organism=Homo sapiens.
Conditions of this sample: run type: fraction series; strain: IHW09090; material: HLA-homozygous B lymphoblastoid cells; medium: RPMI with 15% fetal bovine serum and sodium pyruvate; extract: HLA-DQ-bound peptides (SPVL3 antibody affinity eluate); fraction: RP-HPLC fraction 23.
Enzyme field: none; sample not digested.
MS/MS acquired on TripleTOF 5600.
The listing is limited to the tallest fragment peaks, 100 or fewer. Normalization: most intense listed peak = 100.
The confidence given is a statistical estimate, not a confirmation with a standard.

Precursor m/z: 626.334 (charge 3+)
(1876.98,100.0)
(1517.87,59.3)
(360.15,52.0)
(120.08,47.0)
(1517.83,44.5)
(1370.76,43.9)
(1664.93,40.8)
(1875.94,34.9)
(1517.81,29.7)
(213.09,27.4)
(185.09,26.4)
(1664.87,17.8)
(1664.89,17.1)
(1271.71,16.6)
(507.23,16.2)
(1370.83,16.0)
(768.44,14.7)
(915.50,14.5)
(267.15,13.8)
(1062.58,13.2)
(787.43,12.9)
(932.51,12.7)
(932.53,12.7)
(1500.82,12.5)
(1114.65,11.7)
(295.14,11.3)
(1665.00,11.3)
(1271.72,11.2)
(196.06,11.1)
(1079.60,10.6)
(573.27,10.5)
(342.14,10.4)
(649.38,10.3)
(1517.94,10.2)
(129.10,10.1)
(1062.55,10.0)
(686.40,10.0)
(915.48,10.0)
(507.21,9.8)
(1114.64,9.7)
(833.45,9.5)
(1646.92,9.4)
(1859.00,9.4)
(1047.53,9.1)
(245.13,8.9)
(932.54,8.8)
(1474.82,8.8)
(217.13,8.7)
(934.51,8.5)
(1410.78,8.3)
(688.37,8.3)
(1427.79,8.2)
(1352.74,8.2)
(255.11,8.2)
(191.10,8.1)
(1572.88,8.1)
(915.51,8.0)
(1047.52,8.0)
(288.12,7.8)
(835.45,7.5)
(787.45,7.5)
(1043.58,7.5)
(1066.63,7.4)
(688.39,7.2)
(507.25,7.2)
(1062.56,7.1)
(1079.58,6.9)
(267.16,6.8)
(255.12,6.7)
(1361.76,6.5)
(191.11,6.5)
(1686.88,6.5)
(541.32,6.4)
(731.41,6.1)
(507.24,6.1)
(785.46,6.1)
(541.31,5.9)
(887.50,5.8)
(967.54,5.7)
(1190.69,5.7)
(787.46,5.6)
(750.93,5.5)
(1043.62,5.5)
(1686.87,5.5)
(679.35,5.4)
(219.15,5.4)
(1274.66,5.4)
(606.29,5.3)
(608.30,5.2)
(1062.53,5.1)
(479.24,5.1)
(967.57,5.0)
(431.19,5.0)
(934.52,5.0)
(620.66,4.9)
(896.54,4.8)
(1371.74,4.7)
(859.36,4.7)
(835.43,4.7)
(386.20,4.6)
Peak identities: 120.08: Imm-F, 185.09: a2, 213.09: b2, 288.12: y3-NH3, 342.14: b3-H2O, 360.15: b3, 386.20: y4-H2O, 507.23: b4, 606.29: b5, 620.66: prec-NH3³⁺, 731.41: y7, 835.43: b15-NH3²⁺, 1047.53: b9, 1271.71: y12, 1274.66: b11, 1352.74: y13-H2O, 1370.76: y13, 1500.82: y14-NH3, 1517.83: y14, 1572.88: b14, 1646.92: y15-H2O, 1664.93: y15, 1686.88: b15
Possible peptides: {"DPFFVVRGEVQKAVNTA": 0.99}
Chemical formula: C85H133N23O25
Cleavages seen: 9 of 16
Protein match: Syntaxin-10 (STX10, O60499)
Location: 5-21
Taxon: Homo sapiens
Residues whose order the peaks leave open: D1-P2, V6-E9, K12-V14, T16-A17